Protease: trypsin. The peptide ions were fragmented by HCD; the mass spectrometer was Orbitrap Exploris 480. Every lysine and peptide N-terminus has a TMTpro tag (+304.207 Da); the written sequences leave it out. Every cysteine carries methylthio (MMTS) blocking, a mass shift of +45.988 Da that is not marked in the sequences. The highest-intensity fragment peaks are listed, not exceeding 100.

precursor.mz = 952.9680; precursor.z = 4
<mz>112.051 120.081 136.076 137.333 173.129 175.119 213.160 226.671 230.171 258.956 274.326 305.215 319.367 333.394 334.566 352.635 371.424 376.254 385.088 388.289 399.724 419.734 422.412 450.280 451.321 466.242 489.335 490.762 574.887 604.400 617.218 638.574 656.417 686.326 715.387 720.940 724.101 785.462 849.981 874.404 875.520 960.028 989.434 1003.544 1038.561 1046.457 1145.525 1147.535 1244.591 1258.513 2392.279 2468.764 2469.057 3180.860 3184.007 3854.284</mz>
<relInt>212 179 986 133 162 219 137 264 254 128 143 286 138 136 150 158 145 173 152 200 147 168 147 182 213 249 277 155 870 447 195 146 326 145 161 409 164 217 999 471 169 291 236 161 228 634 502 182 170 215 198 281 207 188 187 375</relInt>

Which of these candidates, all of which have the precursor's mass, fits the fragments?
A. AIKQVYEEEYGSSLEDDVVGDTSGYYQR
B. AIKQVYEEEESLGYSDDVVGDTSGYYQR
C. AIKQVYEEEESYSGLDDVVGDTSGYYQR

Best fit: A

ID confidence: 99%
Ions assigned: b9++ at 849.981, immonium Y at 136.076, b5++ at 574.887, y9 at 1046.457, y10 at 1145.525, y7 at 874.404, b7++ at 720.940, b6++ at 656.417, b11++ at 960.028, whole tag at 305.215, b2 at 489.335, y3 at 466.242, y8 at 989.434, y1 at 175.119, b8++ at 785.462, b1 at 376.254, y11 at 1244.591, b12++ at 1003.544, y5 at 686.326